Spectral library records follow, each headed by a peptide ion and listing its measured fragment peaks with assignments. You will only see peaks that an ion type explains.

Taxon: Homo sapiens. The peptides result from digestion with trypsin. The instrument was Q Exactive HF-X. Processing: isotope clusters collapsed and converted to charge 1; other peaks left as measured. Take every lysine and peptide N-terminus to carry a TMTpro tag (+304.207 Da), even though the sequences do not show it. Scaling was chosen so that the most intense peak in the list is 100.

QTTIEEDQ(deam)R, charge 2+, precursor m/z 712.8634
112.087 ... 6 imm R-NH3
158.093 ... 4 y1-NH3
175.119 ... 42 y1
286.151 ... 5 y2-H2O
287.136 ... 5 y2-NH3
304.162 ... 100 y2
305.215 ... 7 intact tag
402.162 ... 3 y3-NH3
419.188 ... 6 y3
433.274 ... 12 b1
548.232 ... 5 y4
617.357 ... 3 b3-H2O
635.368 ... 10 b3
677.275 ... 3 y5
748.452 ... 5 b4
790.357 ... 4 y6
877.497 ... 8 b5
891.403 ... 4 y7
992.451 ... 7 y8
1121.566 ... 15 b7
Chance of being right: 99%

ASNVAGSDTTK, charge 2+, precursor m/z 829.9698
305.214 ... 28 intact tag
348.256 ... 13 a1
376.252 ... 32 b1
451.320 ... 39 y1
463.284 ... 13 b2
549.334 ... 4 a3
552.369 ... 15 y2
577.328 ... 38 b3
648.401 ... 23 a4
653.416 ... 35 y3
676.396 ... 44 b4
747.433 ... 28 b5
768.444 ... 10 y4
804.455 ... 12 b6
820.962 ... 6 precursor-H2O^2+
855.474 ... 12 y5
863.492 ... 4 a7
891.489 ... 9 b7
912.497 ... 34 y6
983.535 ... 35 y7
1006.510 ... 25 b8
1082.603 ... 7 y8
1107.561 ... 7 b9
1196.645 ... 4 y9
1208.612 ... 7 b10
1283.680 ... 15 y10
1658.926 ... 100 precursor
Chance of being right: 90%

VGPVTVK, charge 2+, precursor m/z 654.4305
155.082 ... 8 int GP
254.151 ... 6 int GPV
298.176 ... 5 int PVT
305.214 ... 51 intact tag
355.198 ... 7 int GPVT
376.288 ... 63 a1
404.283 ... 100 b1
451.320 ... 78 y1
461.305 ... 38 b2
550.389 ... 29 y2
629.431 ... 23 a4
651.437 ... 57 y3
657.427 ... 33 b4
740.463 ... 9 b5-H2O
750.504 ... 4 y4
758.474 ... 27 b5
829.548 ... 8 y5-H2O
839.531 ... 8 b6-H2O
847.559 ... 21 y5
857.542 ... 17 b6
904.580 ... 65 y6
1307.855 ... 73 precursor
Chance of being right: 99%

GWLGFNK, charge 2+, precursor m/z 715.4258
120.081 ... 9 imm F
159.092 ... 7 imm W
305.214 ... 62 intact tag
362.236 ... 82 b1
451.321 ... 71 y1
520.321 ... 67 a2
548.316 ... 100 b2
565.364 ... 55 y2
633.406 ... 29 a3
661.401 ... 79 b3
712.433 ... 25 y3
718.422 ... 57 b4
769.455 ... 94 y4
837.496 ... 20 a5
865.490 ... 38 b5
882.538 ... 50 y5
951.539 ... 5 a6
979.533 ... 22 b6
1068.616 ... 14 y6
1429.846 ... 95 precursor
Chance of being right: 99%

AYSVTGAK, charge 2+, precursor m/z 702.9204
136.076 ... 4 imm Y
305.214 ... 37 intact tag
348.257 ... 30 a1
376.252 ... 90 b1
451.320 ... 55 y1
511.321 ... 12 a2
522.358 ... 19 y2
539.316 ... 44 b2
579.380 ... 58 y3
598.353 ... 8 a3
608.338 ... 14 b3-H2O
626.348 ... 65 b3
680.427 ... 71 y4
693.915 ... 3 precursor-H2O^2+
697.422 ... 18 a4
707.405 ... 18 b4-H2O
725.417 ... 42 b4
779.496 ... 17 y5
798.470 ... 3 a5
808.454 ... 5 b5-H2O
826.464 ... 33 b5
865.475 ... 8 b6-H2O
866.529 ... 28 y6
883.485 ... 25 b6
926.528 ... 5 a7
954.523 ... 23 b7
1029.591 ... 23 y7
1404.836 ... 100 precursor
Chance of being right: 99%